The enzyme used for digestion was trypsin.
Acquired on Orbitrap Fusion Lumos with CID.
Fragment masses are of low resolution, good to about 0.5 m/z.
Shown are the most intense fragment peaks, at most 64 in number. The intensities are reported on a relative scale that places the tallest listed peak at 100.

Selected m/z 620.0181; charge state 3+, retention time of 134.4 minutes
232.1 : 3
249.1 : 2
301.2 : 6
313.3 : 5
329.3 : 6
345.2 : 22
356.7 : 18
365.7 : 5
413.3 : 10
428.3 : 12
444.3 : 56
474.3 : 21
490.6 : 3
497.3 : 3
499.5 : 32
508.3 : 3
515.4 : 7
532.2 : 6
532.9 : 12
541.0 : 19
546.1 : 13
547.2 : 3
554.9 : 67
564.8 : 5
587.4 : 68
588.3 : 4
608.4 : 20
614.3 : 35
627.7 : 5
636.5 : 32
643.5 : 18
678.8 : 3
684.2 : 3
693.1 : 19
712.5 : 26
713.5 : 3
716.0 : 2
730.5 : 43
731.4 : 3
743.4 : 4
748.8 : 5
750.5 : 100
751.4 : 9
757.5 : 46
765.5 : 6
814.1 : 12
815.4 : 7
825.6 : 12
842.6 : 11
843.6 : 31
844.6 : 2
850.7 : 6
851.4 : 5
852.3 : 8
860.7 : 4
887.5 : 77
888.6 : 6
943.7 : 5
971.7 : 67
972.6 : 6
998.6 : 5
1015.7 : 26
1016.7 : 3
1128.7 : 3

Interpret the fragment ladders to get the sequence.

Neutral precursor mass: 1857.032 Da, from m/z 620.0181 at charge 3+.

y ions: C-terminus first, starting mass water plus a proton (19.018):
y2 232.1: +213.1 = perhaps G + R, or N + V (order unknown)
y3 345.2: +113.1 = L/I
y4 474.3: +129.1 = E
y5 587.4: +113.1 = L/I
y6 750.5: +163.1 = Y
y7 887.5: +137.0 = H
y8 1015.7: +128.2 = Q
y9 1128.7: +113.0 = L/I
Spacing between the final y ion and MH+: 729.3 = a gap that this step does not resolve

b ions, from the N-terminus, starting at a proton (1.007):
b1 329.3: +328.3 = V with the terminal +229.16
b2 428.3: +99.0 = V
b3 515.4: +87.1 = S
b4 643.5: +128.1 = Q
b5 730.5: +87.0 = S
b6 843.6: +113.1 = L/I
b7 971.7: +128.1 = Q

The steps fix (tmt)-VVSQSLQHYLEL<gap 213.1>, where a mass stands for residues that they leave open. I and L are not distinguished.

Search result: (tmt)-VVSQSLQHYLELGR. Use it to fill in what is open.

GR accounts for the 213.1 gap (calc. 213.123).
Whole peptide: calculated 1857.031 Da, measured 1857.032.

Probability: 99%
Fragment ions:
232.1  y2
345.2  y3
474.3  y4
587.4  y5
750.5  y6
887.5  y7
444.3  y7^2
1015.7  y8
508.3  y8^2
1128.7  y9
564.8  y9^2
608.4  y10^2
716.0  y12^2
765.5  y13^2
329.3  b1
428.3  b2
515.4  b3
643.5  b4
730.5  b5
843.6  b6
971.7  b7
554.9  b8^2
636.5  b9^2
693.1  b10^2
757.5  b11^2
814.1  b12^2
842.6  b13^2
998.6  y8-NH3
497.3  b3-H2O
712.5  b5-H2O
825.6  b6-H2O
546.1  b8-H2O^2
614.3  parent-H2O^3
588.3  y5 13C
731.4  b5 13C
751.4  y6 13C
844.6  b6 13C
888.6  y7 13C
972.6  b7 13C
1016.7  y8 13C